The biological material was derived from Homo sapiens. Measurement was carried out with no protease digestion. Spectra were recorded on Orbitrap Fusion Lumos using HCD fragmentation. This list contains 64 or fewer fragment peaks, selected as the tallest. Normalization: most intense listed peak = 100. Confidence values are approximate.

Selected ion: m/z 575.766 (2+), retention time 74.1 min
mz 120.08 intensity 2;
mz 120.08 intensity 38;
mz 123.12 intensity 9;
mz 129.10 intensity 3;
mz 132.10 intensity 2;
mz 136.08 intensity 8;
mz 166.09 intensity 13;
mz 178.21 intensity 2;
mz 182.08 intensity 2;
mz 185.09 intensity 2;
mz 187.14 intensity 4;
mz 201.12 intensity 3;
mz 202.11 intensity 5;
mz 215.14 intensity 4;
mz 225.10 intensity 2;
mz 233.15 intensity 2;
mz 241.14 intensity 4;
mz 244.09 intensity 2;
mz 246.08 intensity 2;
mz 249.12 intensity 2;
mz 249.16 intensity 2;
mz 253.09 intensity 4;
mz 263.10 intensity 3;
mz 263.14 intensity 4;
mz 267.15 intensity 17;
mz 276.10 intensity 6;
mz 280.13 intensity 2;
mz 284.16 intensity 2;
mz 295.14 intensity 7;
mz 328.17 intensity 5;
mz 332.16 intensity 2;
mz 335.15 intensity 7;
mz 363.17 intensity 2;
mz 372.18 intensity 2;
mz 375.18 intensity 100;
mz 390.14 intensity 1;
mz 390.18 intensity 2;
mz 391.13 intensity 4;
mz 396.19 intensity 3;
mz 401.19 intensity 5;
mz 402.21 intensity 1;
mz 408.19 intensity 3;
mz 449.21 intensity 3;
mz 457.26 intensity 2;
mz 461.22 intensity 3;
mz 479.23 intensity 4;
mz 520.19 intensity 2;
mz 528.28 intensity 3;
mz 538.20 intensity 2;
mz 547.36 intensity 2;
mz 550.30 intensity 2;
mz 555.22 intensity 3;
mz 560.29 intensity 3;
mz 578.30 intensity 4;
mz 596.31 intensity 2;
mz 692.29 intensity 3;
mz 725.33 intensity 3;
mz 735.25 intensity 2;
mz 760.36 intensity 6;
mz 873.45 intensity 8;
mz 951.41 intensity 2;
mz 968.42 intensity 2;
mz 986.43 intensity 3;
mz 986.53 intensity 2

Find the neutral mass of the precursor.
Take the m/z, subtract 1.00728, multiply what remains by 2, and you get 1149.517 Da.

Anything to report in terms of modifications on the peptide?
Yes. To report: oxidation on M6.

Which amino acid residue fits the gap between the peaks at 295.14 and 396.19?
With a residue mass of 101.05, threonine (T) matches the gap of 101.05.

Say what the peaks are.
120.08 -> imm F, 166.09 -> y_1, 263.10 -> y_2-NH3, 267.15 -> a_2, 280.13 -> y_2, 295.14 -> b_2, 390.14 -> M(ox)QN internal, 390.18 -> y_3-H2O, 396.19 -> b_3, 408.19 -> y_3, 449.21 -> TTVM(ox) internal, 479.23 -> b_4-H2O, 538.20 -> y_4-NH3, 555.22 -> y_4, 578.30 -> b_5-H2O, 596.31 -> b_5, 725.33 -> b_6-H2O, 968.42 -> b_8-NH3, 986.43 -> y_8-NH3

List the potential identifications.
1) FFTTVM(ox)QNF [confident]

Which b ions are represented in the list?
b2, b3 and b5.

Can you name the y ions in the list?
y1, y2, y3 and y4.

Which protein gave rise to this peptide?
Cytochrome P450 2A6 (CYP2A6, P11509), residues 452 to 460; number of other genes with the same peptide: 1.